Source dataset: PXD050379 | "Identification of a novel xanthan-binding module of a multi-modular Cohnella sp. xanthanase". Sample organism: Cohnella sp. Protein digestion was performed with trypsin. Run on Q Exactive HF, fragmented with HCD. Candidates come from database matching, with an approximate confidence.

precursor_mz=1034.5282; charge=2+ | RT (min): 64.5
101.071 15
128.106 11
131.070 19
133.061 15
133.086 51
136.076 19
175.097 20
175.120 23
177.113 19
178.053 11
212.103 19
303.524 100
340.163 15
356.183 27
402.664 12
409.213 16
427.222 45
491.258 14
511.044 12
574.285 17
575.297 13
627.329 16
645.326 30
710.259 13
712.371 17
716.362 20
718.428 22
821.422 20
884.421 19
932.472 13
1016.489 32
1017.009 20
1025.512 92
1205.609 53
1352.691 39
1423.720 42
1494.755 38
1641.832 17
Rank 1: (+42.01)-ELAAFAAFGSDLDKVTQSR [85%]
Formula: C91H142N24O31 | Calculated mass: 2067.0273 Da | Error: +7.0 ppm | Matched intensity: 55% | Cleavages seen: 9 of 18 | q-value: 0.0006 | Source protein: ATP synthase subunit alpha (atpA, A0ABT6TVB1) | Order not shown by the fragments: E1-A3, G9-D13, K14-V15, T16-S18
Peak assignments:
101.071 15 immonium Q
128.106 11 unknown
131.070 19 unknown
133.061 15 unknown
133.086 51 unknown
136.076 19 unknown
175.097 20 unknown
175.120 23 y1
177.113 19 unknown
178.053 11 unknown
212.103 19 unknown
303.524 100 unknown
340.163 15 unknown
356.183 27 b3
402.664 12 unknown
409.213 16 b4-H2O
427.222 45 b4
491.258 14 y4
511.044 12 unknown
574.285 17 b5
575.297 13 unknown
627.329 16 unknown
645.326 30 b6
710.259 13 unknown
712.371 17 y13 2+
716.362 20 b7
718.428 22 y6
821.422 20 y15 2+
884.421 19 unknown
932.472 13 unknown
1016.489 32 unknown
1017.009 20 unknown
1025.512 92 parent-H2O 2+
1205.609 53 y11
1352.691 39 y12
1423.720 42 y13
1494.755 38 y14
1641.832 17 y15